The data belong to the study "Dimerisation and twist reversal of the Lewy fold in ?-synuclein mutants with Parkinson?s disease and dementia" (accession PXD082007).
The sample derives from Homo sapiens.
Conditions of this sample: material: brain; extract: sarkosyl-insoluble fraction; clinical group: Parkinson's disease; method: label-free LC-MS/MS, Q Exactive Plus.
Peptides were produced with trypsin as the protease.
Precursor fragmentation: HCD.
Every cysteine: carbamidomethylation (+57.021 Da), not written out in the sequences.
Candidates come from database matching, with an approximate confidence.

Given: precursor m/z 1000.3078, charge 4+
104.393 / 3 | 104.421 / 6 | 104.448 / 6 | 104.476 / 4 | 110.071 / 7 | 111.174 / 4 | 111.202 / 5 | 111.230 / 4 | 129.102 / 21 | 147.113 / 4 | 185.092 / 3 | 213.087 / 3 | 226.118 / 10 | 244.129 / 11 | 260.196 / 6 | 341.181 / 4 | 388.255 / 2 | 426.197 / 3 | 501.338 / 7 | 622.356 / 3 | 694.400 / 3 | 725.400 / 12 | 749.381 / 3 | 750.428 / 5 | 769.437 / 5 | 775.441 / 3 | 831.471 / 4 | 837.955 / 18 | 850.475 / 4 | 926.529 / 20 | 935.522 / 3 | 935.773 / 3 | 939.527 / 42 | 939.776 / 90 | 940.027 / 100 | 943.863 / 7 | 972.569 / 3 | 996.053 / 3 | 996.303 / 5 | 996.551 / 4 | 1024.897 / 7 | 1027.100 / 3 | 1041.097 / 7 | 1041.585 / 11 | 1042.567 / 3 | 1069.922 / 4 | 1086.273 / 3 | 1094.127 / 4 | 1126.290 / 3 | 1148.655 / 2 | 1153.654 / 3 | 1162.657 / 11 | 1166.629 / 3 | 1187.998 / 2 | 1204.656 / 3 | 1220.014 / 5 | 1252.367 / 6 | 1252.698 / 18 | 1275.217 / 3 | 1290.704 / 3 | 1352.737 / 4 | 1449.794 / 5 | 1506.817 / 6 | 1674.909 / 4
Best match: KDPPLAAVTTAVQELLRLAQAHPAGPPTLDPVNDLQLK (probable, 90%)
PTMs: none | Chemical formula: C179H297N49O54 | Calculated mass: 3997.2001 Da | Error: +0.5 ppm | Bonds covered: 14 of 37 | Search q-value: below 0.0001 | Precursor neutral mass: 3997.202 Da | Residues the ladder does not order: P4-A6, A7-A21, P23-A24, P27-D30, P31-D34
Fragment ions: H immonium = 110.071; y1-H2O = 129.102; y1 = 147.113; b2-H2O = 226.118; b2 = 244.129; y2 = 260.196; b3 = 341.181; y3 = 388.255; int DPVN = 426.197; y4 = 501.338; b6 = 622.356; y13(2+) = 725.400; b22(3+) = 775.441; b24(3+) = 831.471; y16(2+) = 837.955; b25(3+) = 850.475; y8 = 926.529; y36(4+) = 939.527; y36(4+) isotope = 939.776; y36(4+) 2nd isotope = 940.027; precursor-NH3(4+) = 996.053; precursor-NH3(4+) isotope = 996.303; precursor-NH3(4+) 2nd isotope = 996.551; b30(3+) = 1024.897; b21(2+) = 1094.127; y32(3+) = 1126.290; b22-H2O(2+) = 1153.654; b22(2+) = 1162.657; b34(3+) = 1166.629; y35(3+) = 1220.014; y36(3+) = 1252.367; y36(3+) isotope = 1252.698; b25(2+) = 1275.217; y37(3+) = 1290.704; y12 = 1352.737; y13 = 1449.794; y14 = 1506.817; y16 = 1674.909